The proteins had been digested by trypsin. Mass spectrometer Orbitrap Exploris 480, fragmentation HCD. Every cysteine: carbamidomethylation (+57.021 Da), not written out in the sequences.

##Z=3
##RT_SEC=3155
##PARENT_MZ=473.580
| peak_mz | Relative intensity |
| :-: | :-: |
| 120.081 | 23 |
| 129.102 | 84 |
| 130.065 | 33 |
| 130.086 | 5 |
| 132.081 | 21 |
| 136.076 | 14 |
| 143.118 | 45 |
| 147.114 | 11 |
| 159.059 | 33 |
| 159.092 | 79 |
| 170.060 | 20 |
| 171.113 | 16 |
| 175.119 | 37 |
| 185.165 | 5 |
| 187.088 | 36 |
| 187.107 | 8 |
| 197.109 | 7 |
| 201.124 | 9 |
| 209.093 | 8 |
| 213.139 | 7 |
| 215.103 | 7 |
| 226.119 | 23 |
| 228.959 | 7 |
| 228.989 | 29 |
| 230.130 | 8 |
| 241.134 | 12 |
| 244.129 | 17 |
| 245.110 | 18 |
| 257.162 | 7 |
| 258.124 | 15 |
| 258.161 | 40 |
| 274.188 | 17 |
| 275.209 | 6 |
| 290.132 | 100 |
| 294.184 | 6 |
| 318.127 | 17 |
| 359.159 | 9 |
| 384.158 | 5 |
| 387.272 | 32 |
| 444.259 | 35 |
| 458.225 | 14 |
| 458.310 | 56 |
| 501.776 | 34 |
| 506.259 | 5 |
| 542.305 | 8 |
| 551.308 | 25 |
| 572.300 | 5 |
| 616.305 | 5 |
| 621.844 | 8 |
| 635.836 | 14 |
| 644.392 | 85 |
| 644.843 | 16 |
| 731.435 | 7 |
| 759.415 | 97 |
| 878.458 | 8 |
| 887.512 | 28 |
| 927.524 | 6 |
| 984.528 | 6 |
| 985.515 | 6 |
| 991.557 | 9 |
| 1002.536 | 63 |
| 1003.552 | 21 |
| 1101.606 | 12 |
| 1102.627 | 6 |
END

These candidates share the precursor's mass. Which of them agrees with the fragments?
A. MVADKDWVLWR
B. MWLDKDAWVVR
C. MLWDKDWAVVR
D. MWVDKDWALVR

Candidate D. Matching the b and y ions to the spectrum gives 3 for A, 5 for B, 2 for C and 13 for D.

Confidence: near certain
Peak assignments: W immonium 159.092, y1 175.119, int VD-CO 187.107, int VD 215.103, int WA-CO 230.130, int DK 244.129, y2-NH3 257.162, int WA 258.124, y2 274.188, a2 290.132, b2 318.127, int DKD 359.159, y3 387.272, y7++ 444.259, int VDKD 458.225, y4 458.310, y8++ 501.776, y9-H2O++ 542.305, y9++ 551.308, y10-NH3++ 635.836, y5 644.392, y6 759.415, y7 887.512, y8-H2O 984.528, y8-NH3 985.515, y8 1002.536, y9 1101.606